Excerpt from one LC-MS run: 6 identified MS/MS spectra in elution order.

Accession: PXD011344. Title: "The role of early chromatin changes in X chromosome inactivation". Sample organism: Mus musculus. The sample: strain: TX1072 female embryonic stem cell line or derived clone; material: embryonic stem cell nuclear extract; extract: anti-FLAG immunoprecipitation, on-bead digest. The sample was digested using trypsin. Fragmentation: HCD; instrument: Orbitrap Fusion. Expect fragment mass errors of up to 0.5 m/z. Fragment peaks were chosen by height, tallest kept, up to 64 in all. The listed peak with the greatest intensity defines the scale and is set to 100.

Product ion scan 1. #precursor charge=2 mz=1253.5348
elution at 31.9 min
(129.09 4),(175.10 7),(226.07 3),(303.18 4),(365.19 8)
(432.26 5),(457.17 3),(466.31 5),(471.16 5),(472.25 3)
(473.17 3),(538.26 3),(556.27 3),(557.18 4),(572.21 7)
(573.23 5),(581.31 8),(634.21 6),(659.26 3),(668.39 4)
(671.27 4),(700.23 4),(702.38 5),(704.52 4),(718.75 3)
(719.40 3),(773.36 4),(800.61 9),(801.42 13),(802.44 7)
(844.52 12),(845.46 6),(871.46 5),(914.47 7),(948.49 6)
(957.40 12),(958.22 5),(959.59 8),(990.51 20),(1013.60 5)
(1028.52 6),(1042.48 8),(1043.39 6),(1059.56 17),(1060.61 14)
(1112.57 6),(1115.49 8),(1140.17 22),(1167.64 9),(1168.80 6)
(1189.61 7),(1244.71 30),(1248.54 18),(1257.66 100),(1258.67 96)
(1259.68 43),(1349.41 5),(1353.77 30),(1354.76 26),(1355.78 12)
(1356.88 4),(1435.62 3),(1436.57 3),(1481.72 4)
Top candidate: INHTDSSSDLSDCASEPLSDEQR (firm)
Modified residues: none
Calculated monoisotopic mass: 2505.0562 Da
Explained intensity: 20%
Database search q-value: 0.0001
Taxon: Mus musculus
Matched peaks: 1244.71 = parent-H2O^2; 1140.17 = y21^2; 844.52 = y7; 957.40 = b9; 365.19 = b3; 1042.48 = a10 or y9-H2O; 581.31 = b5; 175.10 = y1; 845.46 = y7+i; 634.21 = y5; 958.22 = b9+i; 432.26 = y3; 466.31 = b4; 668.39 = b6; 303.18 = y2; 718.75 = y13^2

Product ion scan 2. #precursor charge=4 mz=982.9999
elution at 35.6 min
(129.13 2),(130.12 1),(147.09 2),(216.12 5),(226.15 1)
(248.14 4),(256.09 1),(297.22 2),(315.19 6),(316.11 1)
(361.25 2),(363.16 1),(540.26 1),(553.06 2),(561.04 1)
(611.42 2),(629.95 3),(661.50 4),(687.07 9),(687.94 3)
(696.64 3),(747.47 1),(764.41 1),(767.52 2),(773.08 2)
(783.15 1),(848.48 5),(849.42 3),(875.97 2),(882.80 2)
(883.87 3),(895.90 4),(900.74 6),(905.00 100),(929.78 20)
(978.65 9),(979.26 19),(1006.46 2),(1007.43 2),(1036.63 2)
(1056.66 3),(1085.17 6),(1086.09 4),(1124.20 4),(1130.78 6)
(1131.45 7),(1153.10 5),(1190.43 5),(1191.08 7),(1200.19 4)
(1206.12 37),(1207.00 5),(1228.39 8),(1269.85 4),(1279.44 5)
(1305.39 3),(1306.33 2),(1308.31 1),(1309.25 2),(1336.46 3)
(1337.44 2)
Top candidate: SKVPQHSGEVATVAPVRPGLGTSEGDGGPGHGYSEGLLTK (firm)
Modified residues: none
Calculated monoisotopic mass: 3927.9715 Da
Explained intensity: 18%
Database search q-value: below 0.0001
Matched peaks: 978.65 = parent-H2O^4; 687.07 = y14^2; 1130.78 = y35^3; 315.19 = b3; 1279.44 = b26^2; 216.12 = b2; 1269.85 = y26^2; 248.14 = y2; 1336.46 = b28^2; 1305.39 = y27^2; 629.95 = y12^2; 129.13 = y1-H2O; 297.22 = b3-H2O; 611.42 = b12^2; 764.41 = b7

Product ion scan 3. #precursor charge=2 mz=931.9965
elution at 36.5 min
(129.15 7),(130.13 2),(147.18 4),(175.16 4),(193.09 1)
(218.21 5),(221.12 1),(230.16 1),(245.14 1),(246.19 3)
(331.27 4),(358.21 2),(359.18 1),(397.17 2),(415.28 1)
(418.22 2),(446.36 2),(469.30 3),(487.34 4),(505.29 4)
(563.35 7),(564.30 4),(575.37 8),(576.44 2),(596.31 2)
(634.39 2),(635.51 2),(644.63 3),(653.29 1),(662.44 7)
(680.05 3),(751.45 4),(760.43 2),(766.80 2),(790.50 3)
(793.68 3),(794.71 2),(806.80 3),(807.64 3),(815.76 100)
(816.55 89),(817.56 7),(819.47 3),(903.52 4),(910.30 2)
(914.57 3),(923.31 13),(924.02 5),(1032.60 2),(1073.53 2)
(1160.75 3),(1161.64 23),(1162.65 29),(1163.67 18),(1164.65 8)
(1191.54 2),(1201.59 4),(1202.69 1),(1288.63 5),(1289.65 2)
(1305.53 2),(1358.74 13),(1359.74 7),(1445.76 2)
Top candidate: KTTSSPTQELQSPFLAK (firm)
Modified residues: none
Calculated monoisotopic mass: 1861.9785 Da
Explained intensity: 23%
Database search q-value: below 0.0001
Matched peaks: 923.31 = parent-H2O^2; 1358.74 = y12; 575.37 = y5; 1359.74 = y12+i; 129.15 = y1-H2O; 662.44 = y6; 1288.63 = b12; 218.21 = y2; 505.29 = b5; 147.18 = y1; 903.52 = y8; 487.34 = b5-H2O; 1201.59 = b11; 680.05 = y12^2; 1160.75 = y10; 790.50 = y7; 1032.60 = y9; 1289.65 = b12+i; 1073.53 = b10; 418.22 = b4; 576.44 = y5+i; 230.16 = b2; 1202.69 = b11+i

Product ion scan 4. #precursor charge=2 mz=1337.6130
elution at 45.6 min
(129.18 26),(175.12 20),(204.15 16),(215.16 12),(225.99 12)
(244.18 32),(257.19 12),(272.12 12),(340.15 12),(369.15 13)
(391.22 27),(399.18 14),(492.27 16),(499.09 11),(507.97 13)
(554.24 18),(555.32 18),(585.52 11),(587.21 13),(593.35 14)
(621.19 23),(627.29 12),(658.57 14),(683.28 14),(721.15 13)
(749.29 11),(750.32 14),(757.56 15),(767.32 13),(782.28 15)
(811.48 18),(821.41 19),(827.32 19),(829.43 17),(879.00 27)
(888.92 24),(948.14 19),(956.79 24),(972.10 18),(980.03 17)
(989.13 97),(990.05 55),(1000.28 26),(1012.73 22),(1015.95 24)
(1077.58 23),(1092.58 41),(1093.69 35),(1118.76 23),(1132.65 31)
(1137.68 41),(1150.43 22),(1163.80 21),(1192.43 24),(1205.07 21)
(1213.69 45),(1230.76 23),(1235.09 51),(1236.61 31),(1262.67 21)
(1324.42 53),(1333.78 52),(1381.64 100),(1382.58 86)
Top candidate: ELDSQQQNGPIDAENSQAQETFPK (good)
Modified residues: none
Calculated monoisotopic mass: 2673.2154 Da
Explained intensity: 17%
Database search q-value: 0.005
Taxon: Mus musculus
Matched peaks: 244.18 = y2; 391.22 = y3; 1000.28 = b9; 129.18 = y1-H2O; 1192.43 = b11-H2O; 621.19 = y5; 811.48 = b7-H2O; 829.43 = b7; 492.27 = y4; 683.28 = b6-H2O; 340.15 = b3-H2O; 225.99 = y2-H2O or b2-NH3; 215.16 = a2; 749.29 = y6

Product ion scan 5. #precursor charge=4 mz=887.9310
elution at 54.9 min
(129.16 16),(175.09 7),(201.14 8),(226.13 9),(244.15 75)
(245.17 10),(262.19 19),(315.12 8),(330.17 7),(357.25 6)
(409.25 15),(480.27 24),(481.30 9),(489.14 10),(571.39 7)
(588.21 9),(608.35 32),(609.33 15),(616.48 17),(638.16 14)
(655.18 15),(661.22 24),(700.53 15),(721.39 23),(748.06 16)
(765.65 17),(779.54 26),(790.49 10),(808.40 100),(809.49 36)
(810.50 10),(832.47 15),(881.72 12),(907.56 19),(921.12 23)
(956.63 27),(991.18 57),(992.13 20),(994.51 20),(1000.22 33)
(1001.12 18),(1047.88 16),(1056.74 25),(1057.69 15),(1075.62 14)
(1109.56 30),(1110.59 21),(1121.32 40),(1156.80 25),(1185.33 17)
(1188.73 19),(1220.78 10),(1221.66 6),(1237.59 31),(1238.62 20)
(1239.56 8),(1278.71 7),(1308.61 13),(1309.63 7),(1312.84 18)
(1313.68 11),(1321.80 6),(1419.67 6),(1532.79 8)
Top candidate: NSKGPGMTGTKGDPAGTGPEASLEAGADSVSLQAFSR (firm)
Modified residues: none
Calculated monoisotopic mass: 3547.6849 Da
Explained intensity: 77%
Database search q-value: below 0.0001
Taxon: Mus musculus
Matched peaks: 808.40 = y7; 244.15 = y2-H2O; 991.18 = b22-H2O^2; 1121.32 = b24^2; 809.49 = y7+i; 1000.22 = b22^2; 608.35 = y5; 1237.59 = y12; 1109.56 = y10; 956.63 = b21^2; 779.54 = b17^2; 1056.74 = b23^2; 1156.80 = b25^2; 480.27 = y4; 921.12 = b20^2; 721.39 = y6; 1110.59 = y10+i; 994.51 = y9; 1238.62 = y12+i; 262.19 = y2; 907.56 = y8; 1312.84 = b29-H2O^2; 616.48 = b13^2; 1185.33 = b26^2; 748.06 = b24^3; 409.25 = y3; 700.53 = b15^2; 609.33 = y5+i; 1075.62 = y22^2; 638.16 = b21^3; 1308.61 = y13; 881.72 = b29^3; 790.49 = y7-H2O or b26^3; 1220.78 = b27^2; 481.30 = y4+i; 1532.79 = y15-H2O; 175.09 = y1; 330.17 = b3; 571.39 = b19^3; 1321.80 = b29^2; 1419.67 = y14-H2O

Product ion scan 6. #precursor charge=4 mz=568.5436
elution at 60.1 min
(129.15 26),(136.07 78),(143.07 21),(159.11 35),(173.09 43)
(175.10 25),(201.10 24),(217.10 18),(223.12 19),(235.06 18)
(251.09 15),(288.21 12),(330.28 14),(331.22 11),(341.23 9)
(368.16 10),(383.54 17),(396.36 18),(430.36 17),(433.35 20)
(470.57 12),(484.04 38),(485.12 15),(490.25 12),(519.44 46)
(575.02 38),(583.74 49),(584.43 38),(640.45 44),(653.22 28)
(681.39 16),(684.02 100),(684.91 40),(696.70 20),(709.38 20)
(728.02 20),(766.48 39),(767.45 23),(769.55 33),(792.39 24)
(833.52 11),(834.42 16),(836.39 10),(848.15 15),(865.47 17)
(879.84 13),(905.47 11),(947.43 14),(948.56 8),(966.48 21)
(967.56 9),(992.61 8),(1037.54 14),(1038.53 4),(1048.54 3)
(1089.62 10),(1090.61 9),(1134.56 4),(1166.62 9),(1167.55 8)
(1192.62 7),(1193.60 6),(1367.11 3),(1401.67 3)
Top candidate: FSENSGLGISLEATVGHHFIR (firm)
Modified residues: none
Calculated monoisotopic mass: 2270.1444 Da
Explained intensity: 49%
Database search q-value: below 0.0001
Taxon: Mus musculus
Matched peaks: 684.02 = y12^2; 583.74 = y10^2; 519.44 = y9^2; 640.45 = y11^2; 766.48 = y6; 484.04 = y8^2; 575.02 = y10-H2O^2; 653.22 = b13^2; 175.10 = y1; 792.39 = b8; 767.45 = y6+i; 966.48 = y8; 433.35 = y7^2; 709.38 = y5; 235.06 = b2; 217.10 = b2-H2O; 865.47 = y7; 1037.54 = y9; 288.21 = y2; 905.47 = b9; 368.16 = b7^2; 1166.62 = y10; 967.56 = y8+i; 992.61 = b19^2 or b10; 1167.55 = y10+i; 1038.53 = y9+i